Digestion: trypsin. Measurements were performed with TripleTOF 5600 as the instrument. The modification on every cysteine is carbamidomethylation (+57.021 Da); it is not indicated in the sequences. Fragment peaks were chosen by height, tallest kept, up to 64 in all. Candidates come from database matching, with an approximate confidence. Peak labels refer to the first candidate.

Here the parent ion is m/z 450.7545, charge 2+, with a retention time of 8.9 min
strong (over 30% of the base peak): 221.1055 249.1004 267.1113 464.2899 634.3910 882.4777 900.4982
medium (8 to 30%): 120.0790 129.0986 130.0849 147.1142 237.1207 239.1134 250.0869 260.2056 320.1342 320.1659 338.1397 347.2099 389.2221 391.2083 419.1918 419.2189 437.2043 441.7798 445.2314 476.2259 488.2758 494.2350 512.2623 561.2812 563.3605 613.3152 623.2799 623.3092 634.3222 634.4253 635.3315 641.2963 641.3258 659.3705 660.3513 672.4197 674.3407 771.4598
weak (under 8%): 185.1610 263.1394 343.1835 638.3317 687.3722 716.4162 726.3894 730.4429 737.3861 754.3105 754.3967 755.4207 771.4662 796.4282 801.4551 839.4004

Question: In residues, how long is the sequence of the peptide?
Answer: Residues: 8.

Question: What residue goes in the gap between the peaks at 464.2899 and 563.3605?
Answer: The gap equals 99.0706 and corresponds to valine (V), which has a residue mass of 99.0684.

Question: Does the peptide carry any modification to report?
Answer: No modifications to list.

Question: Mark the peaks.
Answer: 120.0790: imm. F, 130.0849: y1-NH3, 147.1142: y1, 239.1134: a2, 249.1004: b2-H2O, 267.1113: b2, 320.1342: b3-H2O, 464.2899: y4, 476.2259: b5-H2O, 494.2350: b5, 563.3605: y5, 613.3152: a6, 623.3092: b6-H2O, 634.3910: y6, 641.2963: b6, 754.3967: b7, 771.4598: y7, 900.4982: p

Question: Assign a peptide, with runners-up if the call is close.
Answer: EHAVGFIK (99%)

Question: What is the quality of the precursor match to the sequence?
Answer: The calculated m/z is 450.7505, so the error is +8.8 ppm.

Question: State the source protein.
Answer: Ferritin (A0A0K0E9B9), residues 70 to 77 (other genes whose proteins hold it: 1).